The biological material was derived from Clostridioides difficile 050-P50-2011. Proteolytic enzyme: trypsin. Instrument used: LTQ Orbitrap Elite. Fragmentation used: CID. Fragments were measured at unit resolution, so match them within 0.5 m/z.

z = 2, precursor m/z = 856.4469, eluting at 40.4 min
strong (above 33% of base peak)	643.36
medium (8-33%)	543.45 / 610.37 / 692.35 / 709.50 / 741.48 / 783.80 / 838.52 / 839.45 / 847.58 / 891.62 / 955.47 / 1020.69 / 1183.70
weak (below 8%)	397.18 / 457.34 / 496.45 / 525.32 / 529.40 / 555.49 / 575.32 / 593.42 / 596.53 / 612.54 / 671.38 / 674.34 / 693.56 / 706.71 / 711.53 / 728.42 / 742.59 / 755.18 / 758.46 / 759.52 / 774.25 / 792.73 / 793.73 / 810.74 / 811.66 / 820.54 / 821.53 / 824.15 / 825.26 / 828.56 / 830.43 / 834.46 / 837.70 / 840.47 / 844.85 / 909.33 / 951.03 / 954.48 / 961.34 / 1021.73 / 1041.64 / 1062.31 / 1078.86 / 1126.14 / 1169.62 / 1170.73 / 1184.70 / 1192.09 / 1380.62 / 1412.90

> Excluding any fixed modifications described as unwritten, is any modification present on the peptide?
Modifications to report: none.

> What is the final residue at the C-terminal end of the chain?
Lysine, i.e. K.

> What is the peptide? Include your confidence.
- KGDEVYYVSKPLADK (prob. 99%)

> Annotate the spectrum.
543.45,y5
671.38,y6
758.46,y7
1020.69,y9
1183.70,y10
529.40,b5
692.35,b6
954.48,b8
1041.64,b9
1169.62,b10
525.32,y5-18
741.48,y7-17
674.34,b6-18
838.52,b7-17
847.58,parent-18^2
742.59,y7-17 13C
1021.73,y9 13C
1170.73,b10 13C
1184.70,y10 13C

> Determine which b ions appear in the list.
b5, b6, b8, b9 and b10.